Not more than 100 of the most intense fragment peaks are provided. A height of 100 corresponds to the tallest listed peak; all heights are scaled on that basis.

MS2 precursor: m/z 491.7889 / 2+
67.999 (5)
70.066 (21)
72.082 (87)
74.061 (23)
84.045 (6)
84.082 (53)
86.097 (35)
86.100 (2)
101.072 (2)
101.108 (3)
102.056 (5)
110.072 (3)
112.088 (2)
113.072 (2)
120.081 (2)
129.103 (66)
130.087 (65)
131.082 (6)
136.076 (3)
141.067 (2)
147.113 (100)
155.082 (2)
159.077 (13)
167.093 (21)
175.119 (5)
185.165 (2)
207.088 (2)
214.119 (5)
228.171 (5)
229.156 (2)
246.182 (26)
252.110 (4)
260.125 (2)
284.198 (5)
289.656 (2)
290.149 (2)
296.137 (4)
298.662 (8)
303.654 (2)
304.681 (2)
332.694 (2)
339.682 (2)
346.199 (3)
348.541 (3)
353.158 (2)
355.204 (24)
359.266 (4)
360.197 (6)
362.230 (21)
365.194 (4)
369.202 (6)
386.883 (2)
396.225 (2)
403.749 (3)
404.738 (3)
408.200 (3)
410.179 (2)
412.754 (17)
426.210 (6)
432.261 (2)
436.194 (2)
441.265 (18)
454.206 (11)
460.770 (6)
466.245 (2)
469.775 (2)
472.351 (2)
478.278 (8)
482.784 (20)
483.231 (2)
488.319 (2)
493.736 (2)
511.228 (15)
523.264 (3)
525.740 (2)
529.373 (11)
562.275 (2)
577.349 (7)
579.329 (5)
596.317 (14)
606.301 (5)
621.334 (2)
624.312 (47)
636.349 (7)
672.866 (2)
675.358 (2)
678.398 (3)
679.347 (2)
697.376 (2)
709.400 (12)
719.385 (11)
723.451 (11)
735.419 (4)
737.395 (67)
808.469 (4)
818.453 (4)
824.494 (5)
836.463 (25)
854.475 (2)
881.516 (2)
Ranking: {"TGTH(+57.02)GLLVK": "fairly high, 90%"}
Precursor error: +2.6 ppm
Explained intensity: 82%
Bond coverage: 8 of 8
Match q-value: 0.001
Neutral mass: 981.563 Da
Peak assignments:
mz,ion
72.08,immonium V
74.06,a1
84.08,immonium K-NH3
86.10,immonium L/I
101.11,immonium K
110.07,immonium H
129.10,y1-H2O
130.09,y1-NH3
131.08,a2
141.07,b2-H2O
147.11,y1
159.08,b2
228.17,y2-H2O
229.16,y2-NH3
246.18,y2
252.11,int. H(+57.02)G
260.13,b3
284.20,int. GLL
296.14,int. TH(+57.02)
303.65,b6-H2O++
353.16,int. GTH(+57.02)
359.27,y3
360.20,b7-H2O++
362.23,y6++
365.19,int. H(+57.02)GL
369.20,b7++
403.75,y7-H2O++
410.18,int. GTH(+57.02)G
412.75,y7++
426.21,a4
432.26,y8-H2O++
436.19,b4-H2O
441.27,y8++
454.21,b4
466.25,int. TH(+57.02)GL
472.35,y4
478.28,int. H(+57.02)GLL
482.78,parent-H2O++
483.23,a5
511.23,b5
529.37,y5
596.32,a6
606.30,b6-H2O
624.31,b6
709.40,a7
719.39,b7-H2O
723.45,y6
737.40,b7
808.47,a8
818.45,b8-H2O
824.49,y7
836.46,b8
881.52,y8

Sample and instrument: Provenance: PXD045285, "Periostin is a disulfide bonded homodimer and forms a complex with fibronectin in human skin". The sample material stems from Homo sapiens. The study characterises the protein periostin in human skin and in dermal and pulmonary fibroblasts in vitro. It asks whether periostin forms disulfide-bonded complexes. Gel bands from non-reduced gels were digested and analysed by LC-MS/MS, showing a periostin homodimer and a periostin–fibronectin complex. Recorded for this sample: material: skin; fraction: upper gel band. Enzymatic digestion was performed using trypsin. For these measurements the instrument was Orbitrap Eclipse and fragmentation was done by HCD.